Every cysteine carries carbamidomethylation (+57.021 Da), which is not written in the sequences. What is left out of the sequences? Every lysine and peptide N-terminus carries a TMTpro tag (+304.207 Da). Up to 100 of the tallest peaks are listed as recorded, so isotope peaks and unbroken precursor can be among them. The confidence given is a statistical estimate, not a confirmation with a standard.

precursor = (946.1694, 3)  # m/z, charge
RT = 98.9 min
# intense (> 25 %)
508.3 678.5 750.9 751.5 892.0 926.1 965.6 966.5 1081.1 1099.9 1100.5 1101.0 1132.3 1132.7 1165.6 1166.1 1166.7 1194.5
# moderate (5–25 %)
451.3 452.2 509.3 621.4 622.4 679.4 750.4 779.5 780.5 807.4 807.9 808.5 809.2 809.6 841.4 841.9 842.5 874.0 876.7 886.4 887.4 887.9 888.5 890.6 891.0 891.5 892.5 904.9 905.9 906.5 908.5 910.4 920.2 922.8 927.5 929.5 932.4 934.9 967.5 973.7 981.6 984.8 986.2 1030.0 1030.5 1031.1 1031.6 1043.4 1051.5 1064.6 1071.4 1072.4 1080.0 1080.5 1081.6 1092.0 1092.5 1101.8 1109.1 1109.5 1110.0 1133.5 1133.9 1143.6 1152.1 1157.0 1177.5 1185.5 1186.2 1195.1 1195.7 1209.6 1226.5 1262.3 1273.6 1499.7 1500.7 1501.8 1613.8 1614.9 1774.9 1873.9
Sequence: SIQQGFCFNILCVGETGIGK - 0.99
Formula: C113[13C]14H204N28[15N]4O36S2
Precursor error: -1.6 ppm
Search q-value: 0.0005
Protein match: Septin-10 (SEPTIN10, Q9P0V9)
Location: 60-79
Neutral mass: 2835.486 Da
Order not shown by the fragments: S1-I2, Q3-I10, L11-C12, V13-G14
Ions assigned: 508.3 y2, 678.5 y4, 965.6 y7 or b6, 1166.7 y18^2+, 451.3 y1, 509.3 y2 13C, 679.4 y4 13C, 621.4 y3, 891.5 y6-NH3, 750.4 b10^2+, 779.5 y5, 887.4 b12^2+, 1080.5 b16^2+, 780.5 y5 13C, 622.4 y3 13C, 927.5 b13-H2O^2+ or y14-H2O^2+, 1499.7 b10, 908.5 y6, 452.2 y1 13C, 1064.6 y8, 890.6 y6-H2O

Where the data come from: The sample is from Homo sapiens. Recorded for this sample: material: cultured cells; mixed conditions: mesothelioma patient-derived cell lines 7T, 8T, 13T and healthy primary control cells. The digestion used trypsin. Peptides were fragmented with CID and the spectra were recorded on Orbitrap Fusion Lumos. Low-resolution MS/MS; allow 0.5 m/z on fragment masses.